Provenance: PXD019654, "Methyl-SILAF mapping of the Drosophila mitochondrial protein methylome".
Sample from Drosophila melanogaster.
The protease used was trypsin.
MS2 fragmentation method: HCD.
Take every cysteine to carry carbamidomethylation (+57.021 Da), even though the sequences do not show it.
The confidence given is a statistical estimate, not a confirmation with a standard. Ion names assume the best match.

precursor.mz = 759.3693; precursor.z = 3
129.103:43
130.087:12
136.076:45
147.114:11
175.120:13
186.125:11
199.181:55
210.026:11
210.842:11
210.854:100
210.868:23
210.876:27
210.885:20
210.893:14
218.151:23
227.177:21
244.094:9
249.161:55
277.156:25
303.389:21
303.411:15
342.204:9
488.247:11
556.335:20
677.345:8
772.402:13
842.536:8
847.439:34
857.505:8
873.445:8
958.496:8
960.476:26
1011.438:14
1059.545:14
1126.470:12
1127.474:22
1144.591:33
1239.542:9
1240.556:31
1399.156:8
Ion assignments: y1 147.114, y2 218.151, y6 677.345, y11 1144.591, b2 227.177, b3 342.204, y1-18 129.103, y1-17 130.087, y9-18 958.496, a2 199.181
Leading candidate: IIDQCLNQM(+15.99)PAGEIKTDDAK (good)
Modified residues: oxidation on M9
Chemical formula: C94H158N26O35S2
Intensity explained: 26%
Probably co-isolated: VKGDTGKYEQIVSTGQVSPER [z=3] - y1 175.120, y4 488.247, y7 772.402, y8 873.445, y9 960.476, y10 1059.545